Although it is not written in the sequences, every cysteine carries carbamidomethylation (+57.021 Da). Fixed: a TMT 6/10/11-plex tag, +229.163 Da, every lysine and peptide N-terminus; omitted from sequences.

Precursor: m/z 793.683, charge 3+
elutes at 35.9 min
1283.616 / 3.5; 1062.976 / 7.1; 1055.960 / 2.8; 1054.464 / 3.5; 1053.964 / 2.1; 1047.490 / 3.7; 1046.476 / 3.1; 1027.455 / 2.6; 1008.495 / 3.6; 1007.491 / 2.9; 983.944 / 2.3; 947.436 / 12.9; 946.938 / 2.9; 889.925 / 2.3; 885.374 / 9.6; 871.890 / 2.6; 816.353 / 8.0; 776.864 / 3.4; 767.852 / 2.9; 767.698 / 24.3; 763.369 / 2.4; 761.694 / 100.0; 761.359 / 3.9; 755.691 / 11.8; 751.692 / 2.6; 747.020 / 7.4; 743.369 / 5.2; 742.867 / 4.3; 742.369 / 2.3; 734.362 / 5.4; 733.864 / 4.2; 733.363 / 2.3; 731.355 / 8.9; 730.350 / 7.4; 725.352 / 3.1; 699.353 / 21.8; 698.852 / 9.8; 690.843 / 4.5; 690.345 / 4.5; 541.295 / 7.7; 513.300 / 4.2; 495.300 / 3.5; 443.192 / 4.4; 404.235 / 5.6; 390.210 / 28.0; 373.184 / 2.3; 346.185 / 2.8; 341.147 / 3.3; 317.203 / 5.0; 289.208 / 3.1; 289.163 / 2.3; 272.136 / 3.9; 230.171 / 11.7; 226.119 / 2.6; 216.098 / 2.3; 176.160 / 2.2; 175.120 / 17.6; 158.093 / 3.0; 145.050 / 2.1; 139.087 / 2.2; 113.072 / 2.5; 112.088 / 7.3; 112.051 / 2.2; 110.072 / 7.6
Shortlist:
1. SSHCDS[Phospho]PPRSQTPQDTNR (prob. 0.99)
Chemical formula: C88[13C]4H149N31[15N]O38PS | Intensity explained: 36% | Protein match: BCL2/adenovirus E1B 19 kDa protein-interacting protein 3 (Bnip3, O55003) | Position in protein: 55-72 | Neutral mass: 2378.027 Da | Order not shown by the fragments: C4-D5, P7-T12, P13-D15
Labelled peaks: imm H at 110.072, imm R-NH3 at 112.088, y1-NH3 at 158.093, y1 at 175.120, cleaved tag at 230.171, y2-NH3 at 272.136, y2 at 289.163, a1 at 289.208, b1 at 317.203, internal PQD at 341.147, y3-NH3 at 373.184, y3 at 390.210, b2 at 404.235, b6-H3PO4(2+) at 443.192, a3 at 513.300, b3 at 541.295, y12-NH3(2+) at 690.345, y12-NH3(2+)+i at 690.843, y12(2+) at 698.852, y6 at 730.350, y13-H3PO4(2+) at 733.363, b5 at 816.353, b6-H3PO4 at 885.374

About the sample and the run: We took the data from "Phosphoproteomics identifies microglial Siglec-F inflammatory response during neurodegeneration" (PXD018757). Biological source: Mus musculus. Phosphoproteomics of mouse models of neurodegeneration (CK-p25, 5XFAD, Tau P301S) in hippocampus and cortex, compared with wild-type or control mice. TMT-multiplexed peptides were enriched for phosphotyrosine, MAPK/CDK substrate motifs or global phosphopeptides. Conditions of this sample: method: TMT labelled, phosphopeptide enrichment, LC-MS/MS. Cleavage enzyme: trypsin. Dissociation method: HCD.